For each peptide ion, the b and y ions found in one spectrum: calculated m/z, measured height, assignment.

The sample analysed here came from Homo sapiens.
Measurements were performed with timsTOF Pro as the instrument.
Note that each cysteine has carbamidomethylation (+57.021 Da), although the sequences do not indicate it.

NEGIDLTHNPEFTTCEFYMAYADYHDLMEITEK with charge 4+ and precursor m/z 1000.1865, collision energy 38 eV
377.203;60 (y3)
546.259;100 (b10(2+))
558.274;73 (y9(2+))
610.781;63 (b11(2+))
639.805;39 (y10(2+))
684.315;84 (b12(2+))
732.837;63 (y12(2+))
734.839;44 (b13(2+))
880.416;57 (b8)
929.899;37 (b16(2+))
996.940;79 (y16(2+))
1003.433;78 (b17(2+))
1070.474;61 (y17(2+))
1134.995;26 (y18(2+))

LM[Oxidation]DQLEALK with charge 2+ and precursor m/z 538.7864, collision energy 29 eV
260.197;36 (y2)
261.127;25 (b2)
331.234;63 (y3)
376.154;26 (b3)
460.277;100 (y4)
504.212;26 (b4)
573.361;25 (y5)
701.419;38 (y6)
746.339;22 (b6)
816.446;21 (y7)
817.376;22 (b7)
930.460;19 (b8)
963.482;24 (y8)

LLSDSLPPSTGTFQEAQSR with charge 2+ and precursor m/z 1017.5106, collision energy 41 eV
390.210;100 (y3)
629.350;91 (b6)
726.403;67 (b7)
966.464;52 (y8)
1124.533;55 (y10)
1308.618;22 (y12)
1405.671;61 (y13)

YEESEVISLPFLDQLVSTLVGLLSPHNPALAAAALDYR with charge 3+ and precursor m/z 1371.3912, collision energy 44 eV
338.182;90 (y2)
422.156;90 (b3)
737.299;100 (b6)
850.383;47 (b7)
937.415;34 (b8)
1050.499;54 (b9)
1531.837;96 (y29(2+))

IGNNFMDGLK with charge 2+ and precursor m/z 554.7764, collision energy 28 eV
285.156;78 (b3)
317.218;70 (y3)
399.199;57 (b4)
432.245;61 (y4)
546.267;39 (b5)
563.286;68 (y5)
710.354;97 (y6)
792.334;71 (b7)
824.397;41 (y7)
849.356;54 (b8)
938.440;72 (y8)
962.440;37 (b9)
995.461;100 (y9)

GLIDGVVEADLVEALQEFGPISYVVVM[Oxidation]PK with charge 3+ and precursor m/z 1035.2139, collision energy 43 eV
244.166;32 (y2)
284.197;55 (b3)
391.201;68 (y3)
399.224;14 (b4)
426.238;17 (y7(2+))
456.245;26 (b5)
469.754;16 (y8(2+))
490.269;23 (y4)
526.296;29 (y9(2+))
555.314;54 (b6)
574.823;100 (y10(2+))
589.338;74 (y5)
603.334;47 (y11(2+))
654.382;76 (b7)
676.868;19 (y12(2+))
688.406;56 (y6)
741.389;34 (y13(2+))
783.425;84 (b8)
805.418;41 (y14(2+))
851.470;28 (y7)
854.462;40 (b9)
861.960;24 (y15(2+))
897.479;29 (y16(2+))
938.502;51 (y8)
962.000;22 (y17(2+))
969.489;36 (b10)
1011.534;32 (y18(2+))
1051.586;19 (y9)
1082.573;14 (b11)
1125.590;22 (y20(2+))
1148.638;41 (y10)
1161.109;23 (y21(2+))
1181.641;32 (b12)
1205.660;84 (y11)
1310.684;31 (b13)
1352.728;5 (y12)
1381.721;15 (b14)
1481.771;12 (y13)
1494.805;5 (b15)
1609.829;15 (y14)
1622.864;7 (b16)

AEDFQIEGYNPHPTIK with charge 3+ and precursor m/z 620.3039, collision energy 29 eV
201.087;21 (b2)
260.197;24 (y2)
316.114;63 (b3)
346.708;21 (y6(2+))
361.245;22 (y3)
403.730;32 (y7(2+))
458.297;100 (y4)
463.182;17 (b4)
485.261;30 (y8(2+))
513.772;41 (y9(2+))
578.293;66 (y10(2+))
591.241;22 (b5)
595.356;23 (y5)
634.835;77 (y11(2+))
692.409;49 (y6)
698.865;38 (y12(2+))
704.325;17 (b6)
772.399;24 (y13(2+))
806.452;29 (y7)
829.912;19 (y14(2+))
833.368;38 (b7)
890.389;23 (b8)
894.434;14 (y15(2+))
969.515;16 (y8)
1026.537;22 (y9)
1155.579;26 (y10)
1268.663;17 (y11)
1401.607;10 (b12)

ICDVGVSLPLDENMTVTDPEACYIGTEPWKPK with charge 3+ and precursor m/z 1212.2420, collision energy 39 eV
274.122;50 (b2)
389.149;82 (b3)
488.217;53 (b4)
644.307;100 (b6)
655.393;47 (y5)
731.339;58 (b7)
838.411;74 (y14(2+))
844.423;77 (b8)
942.504;90 (y8)
995.983;77 (y17(2+))
1055.588;46 (y9)
1396.151;62 (y24(2+))
1574.254;23 (y28(2+))